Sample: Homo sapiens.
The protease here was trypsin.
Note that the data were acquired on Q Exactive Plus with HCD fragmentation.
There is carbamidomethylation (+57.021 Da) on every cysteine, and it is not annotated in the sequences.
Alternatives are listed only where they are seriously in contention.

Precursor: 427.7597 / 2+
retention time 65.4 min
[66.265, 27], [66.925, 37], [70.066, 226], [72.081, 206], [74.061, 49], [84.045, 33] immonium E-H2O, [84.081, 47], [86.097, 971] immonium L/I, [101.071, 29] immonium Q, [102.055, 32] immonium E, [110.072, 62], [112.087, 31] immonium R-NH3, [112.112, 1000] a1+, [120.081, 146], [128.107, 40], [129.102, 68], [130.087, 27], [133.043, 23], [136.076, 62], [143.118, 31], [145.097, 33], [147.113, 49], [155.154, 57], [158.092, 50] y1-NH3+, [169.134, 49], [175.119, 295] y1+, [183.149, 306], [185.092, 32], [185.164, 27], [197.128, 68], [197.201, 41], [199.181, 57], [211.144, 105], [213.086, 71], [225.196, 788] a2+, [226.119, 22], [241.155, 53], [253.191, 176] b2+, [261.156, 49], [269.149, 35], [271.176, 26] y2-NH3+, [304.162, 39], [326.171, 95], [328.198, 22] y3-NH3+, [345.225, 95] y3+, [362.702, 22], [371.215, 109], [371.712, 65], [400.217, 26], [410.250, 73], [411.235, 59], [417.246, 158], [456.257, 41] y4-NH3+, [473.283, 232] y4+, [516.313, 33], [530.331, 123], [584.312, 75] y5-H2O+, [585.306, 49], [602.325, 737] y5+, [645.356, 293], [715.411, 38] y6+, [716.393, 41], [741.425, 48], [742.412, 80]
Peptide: (+26.02)-LLEQGLR
Assignment confidence: leaning
Next best: (+26.02)-LLEQGIR [doubtful]
The I/L forms fit the peaks equally well.
Measured neutral mass: 853.505 Da